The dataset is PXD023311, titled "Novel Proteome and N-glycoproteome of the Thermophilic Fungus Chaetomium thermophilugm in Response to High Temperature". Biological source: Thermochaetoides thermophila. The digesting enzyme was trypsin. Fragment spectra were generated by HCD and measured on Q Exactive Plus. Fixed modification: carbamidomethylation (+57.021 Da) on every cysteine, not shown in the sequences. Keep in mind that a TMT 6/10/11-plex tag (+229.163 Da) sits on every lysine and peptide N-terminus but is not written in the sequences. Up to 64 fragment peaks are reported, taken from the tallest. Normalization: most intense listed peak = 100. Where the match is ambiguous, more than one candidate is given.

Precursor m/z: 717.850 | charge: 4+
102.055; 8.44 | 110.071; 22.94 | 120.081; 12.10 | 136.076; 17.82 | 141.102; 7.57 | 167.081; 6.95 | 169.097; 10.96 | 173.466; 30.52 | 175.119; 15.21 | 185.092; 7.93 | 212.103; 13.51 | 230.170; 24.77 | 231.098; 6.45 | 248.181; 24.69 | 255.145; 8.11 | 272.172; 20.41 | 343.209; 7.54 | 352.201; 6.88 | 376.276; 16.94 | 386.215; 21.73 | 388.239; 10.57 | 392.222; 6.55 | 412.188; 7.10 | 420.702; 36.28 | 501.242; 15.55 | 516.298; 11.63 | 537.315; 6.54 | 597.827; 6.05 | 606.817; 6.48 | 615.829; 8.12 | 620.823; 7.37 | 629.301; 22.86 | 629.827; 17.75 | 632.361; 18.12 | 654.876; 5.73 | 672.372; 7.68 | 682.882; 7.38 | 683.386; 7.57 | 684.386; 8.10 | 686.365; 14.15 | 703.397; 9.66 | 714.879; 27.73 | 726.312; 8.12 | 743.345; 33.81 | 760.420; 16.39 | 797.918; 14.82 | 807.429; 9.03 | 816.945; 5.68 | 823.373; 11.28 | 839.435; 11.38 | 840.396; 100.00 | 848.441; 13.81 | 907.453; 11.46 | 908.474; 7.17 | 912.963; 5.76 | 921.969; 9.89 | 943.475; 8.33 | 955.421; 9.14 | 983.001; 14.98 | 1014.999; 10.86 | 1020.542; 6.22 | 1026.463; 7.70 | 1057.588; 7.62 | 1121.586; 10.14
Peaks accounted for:
| m/z | ion |
|---|---|
| 175.12 | y1 +R |
| 272.17 | y2 +P |
| 386.22 | y3 +N |
| 501.24 | y4 +D |
| 629.30 | y5 +Q |
| 743.35 | y6 +N |
| 840.40 | y7 +P |
| 420.70 | y7^2 |
| 955.42 | y8 +D |
| 1026.46 | y9 +A |
| 388.24 | b2 +TG |
| 632.36 | b4 +PF |
| 703.40 | b5 +A |
| 760.42 | b6 +G |
| 907.45 | b7 +M(ox) |
| 1020.54 | b8 +I |
| 1121.59 | b9 +T |
| 629.83 | b10^2 +H |
| 686.37 | b11^2 +L |
| 714.88 | b12^2 +G |
| 921.97 | b16^2 |
| 1015.00 | b18^2 +AD |
| 255.15 | y2-NH3 |
| 726.31 | y6-NH3 |
| 823.37 | y7-NH3 |
| 412.19 | y7-NH3^2 |
| 1057.59 | b9-CH4SO |
| 620.82 | b10-H2O^2 |
| 797.92 | b14-H2O^2 |
| 848.44 | b15-H2O^2 |
| 912.96 | b16-H2O^2 |
| 167.08 | int. PS-H2O |
| 185.09 | int. PS |
| 212.10 | int. PN |
| 231.10 | int. TE |
| 352.20 | int. ITH |
| 102.06 | imm E |
| 110.07 | imm H |
| 120.08 | imm F |
| 230.17 | cleaved tag |
Interpretation: TGPFAGM(ox)ITHLGPSTEADPNQDNPR
Confidence: high, 99%
Modified residues: oxidation on M7; Elemental formula: C119[13C]4H191N34[15N]O42S; Calculated mass: 2867.3711 Da; Backbone bonds with an ion: 19 of 24; Protein match: Tyrosinase copper-binding domain-containing protein (CTHT_0018720, G0S2W4); Protein positions: 209-233; Species: Chaetomium thermophilum